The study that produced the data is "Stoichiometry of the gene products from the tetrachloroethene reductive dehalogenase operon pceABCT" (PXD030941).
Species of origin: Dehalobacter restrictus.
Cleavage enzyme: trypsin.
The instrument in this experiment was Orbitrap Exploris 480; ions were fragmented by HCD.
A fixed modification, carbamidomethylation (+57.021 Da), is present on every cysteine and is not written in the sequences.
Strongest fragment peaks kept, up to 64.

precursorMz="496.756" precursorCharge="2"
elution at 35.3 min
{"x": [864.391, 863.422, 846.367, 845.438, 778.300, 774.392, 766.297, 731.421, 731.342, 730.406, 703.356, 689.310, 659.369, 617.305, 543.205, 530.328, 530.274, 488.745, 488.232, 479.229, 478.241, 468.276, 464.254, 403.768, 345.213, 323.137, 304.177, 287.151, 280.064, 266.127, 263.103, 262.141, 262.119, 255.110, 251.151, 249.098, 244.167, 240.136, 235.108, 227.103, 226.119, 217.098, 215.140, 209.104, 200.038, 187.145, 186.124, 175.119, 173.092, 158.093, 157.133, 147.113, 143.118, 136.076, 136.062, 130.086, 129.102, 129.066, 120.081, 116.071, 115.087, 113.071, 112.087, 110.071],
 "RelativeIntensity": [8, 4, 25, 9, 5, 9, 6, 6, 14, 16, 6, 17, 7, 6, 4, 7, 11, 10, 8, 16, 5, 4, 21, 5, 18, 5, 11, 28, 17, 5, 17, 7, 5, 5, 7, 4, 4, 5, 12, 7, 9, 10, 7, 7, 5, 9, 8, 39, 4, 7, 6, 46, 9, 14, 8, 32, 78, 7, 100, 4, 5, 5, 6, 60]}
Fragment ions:
m/z 147.113: y1+
m/z 345.213: y3+
m/z 530.328: y5+
m/z 659.369: y6+
m/z 730.406: y7+
m/z 845.438: y8+
m/z 263.103: b2+
m/z 129.102: y1-H2O+
m/z 130.086: y1-NH3+
m/z 235.108: a2+
m/z 120.081: immonium F
Best hit: FDAEGKPTK
Posterior probability: 0.99
Not ruled out: -
Mods: none
Elemental formula: C44H69N11O15
Intensity explained: 39%
Backbone bonds with an ion: 6 of 8
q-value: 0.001
From protein: Glycine--tRNA ligase beta subunit (glyS, A0A857DGK3)
Taxon: Dehalobacter restrictus
Measured neutral mass: 991.497 Da
Termini: one end was not made by the enzyme